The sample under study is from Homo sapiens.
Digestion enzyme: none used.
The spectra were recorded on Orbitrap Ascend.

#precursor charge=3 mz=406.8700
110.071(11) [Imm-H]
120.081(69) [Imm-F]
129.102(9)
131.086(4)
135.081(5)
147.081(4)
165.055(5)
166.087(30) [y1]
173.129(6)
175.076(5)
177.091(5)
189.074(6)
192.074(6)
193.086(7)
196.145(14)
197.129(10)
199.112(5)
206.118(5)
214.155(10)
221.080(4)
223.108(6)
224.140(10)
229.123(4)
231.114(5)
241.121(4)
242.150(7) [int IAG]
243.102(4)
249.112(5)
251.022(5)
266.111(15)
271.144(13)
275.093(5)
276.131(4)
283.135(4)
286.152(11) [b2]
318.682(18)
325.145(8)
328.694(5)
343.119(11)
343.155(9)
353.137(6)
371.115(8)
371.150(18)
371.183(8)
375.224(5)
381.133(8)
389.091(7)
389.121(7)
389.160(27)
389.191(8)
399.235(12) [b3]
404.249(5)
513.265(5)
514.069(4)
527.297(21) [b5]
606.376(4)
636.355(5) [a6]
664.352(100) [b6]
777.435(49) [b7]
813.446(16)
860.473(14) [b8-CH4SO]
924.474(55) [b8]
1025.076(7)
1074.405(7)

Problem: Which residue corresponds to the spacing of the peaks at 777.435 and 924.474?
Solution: gap=147.039; residue=methionine (M) with oxidation; residue mass=147.035

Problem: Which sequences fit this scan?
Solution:
#1 REIAGHIM(ox)EF (confidence 0.99)

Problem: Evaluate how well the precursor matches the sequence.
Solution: +1.5 ppm, based on a calculated m/z of 406.8694.

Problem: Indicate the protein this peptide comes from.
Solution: Pumilio homolog 1 (PUM1, Q14671), residues 847 to 856.

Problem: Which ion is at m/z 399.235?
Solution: m/z 399.235 corresponds to b3, i.e. the first 3 residues (REI), charge 1+.

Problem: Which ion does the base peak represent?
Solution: The signal at m/z 664.352 is annotated b6: the first 6 residues (REIAGH), charge 1+.